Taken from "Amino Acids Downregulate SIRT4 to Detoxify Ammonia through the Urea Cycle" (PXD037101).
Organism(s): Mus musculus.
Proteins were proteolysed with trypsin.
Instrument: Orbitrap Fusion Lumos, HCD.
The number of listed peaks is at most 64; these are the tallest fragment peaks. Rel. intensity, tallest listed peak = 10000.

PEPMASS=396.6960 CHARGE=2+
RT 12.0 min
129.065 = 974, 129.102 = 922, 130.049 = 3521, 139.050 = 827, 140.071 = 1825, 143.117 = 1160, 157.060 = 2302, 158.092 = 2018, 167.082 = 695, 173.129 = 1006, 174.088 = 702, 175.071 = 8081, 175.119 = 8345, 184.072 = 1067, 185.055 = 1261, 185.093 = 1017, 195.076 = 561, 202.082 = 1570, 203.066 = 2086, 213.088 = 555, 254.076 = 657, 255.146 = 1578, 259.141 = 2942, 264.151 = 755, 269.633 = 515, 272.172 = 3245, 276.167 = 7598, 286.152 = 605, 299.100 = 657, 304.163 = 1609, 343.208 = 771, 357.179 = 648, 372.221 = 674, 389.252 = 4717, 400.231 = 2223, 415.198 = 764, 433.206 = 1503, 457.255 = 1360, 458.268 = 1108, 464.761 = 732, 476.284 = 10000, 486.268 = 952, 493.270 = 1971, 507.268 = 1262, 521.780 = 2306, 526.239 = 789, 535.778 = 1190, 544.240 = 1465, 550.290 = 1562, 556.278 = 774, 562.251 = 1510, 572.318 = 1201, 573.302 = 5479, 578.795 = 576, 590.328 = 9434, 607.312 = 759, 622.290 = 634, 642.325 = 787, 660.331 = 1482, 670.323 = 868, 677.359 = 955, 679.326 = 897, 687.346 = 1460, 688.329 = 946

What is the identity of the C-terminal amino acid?
R = arginine.

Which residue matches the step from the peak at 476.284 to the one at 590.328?
A residue mass of 114.043, that of asparagine (N), matches the observed gap of 114.044.

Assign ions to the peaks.
y1-NH3	158.092
int SN-CO	174.088
a2	175.071
y1	175.119
int SN-H2O	184.072
b2-H2O	185.055
int SN	202.082
b2	203.066
y2-NH3	259.141
y2	276.167
b3-H2O	299.100
y3-NH3	372.221
y3	389.252
y4	476.284
y5-H2O	572.318
y5-NH3	573.302
y5	590.328
y6-NH3	660.331
y6	677.359

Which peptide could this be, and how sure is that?
DSNSLTR (high)

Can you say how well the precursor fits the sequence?
The mass error is +0.1 ppm, as the calculated m/z is 396.6959.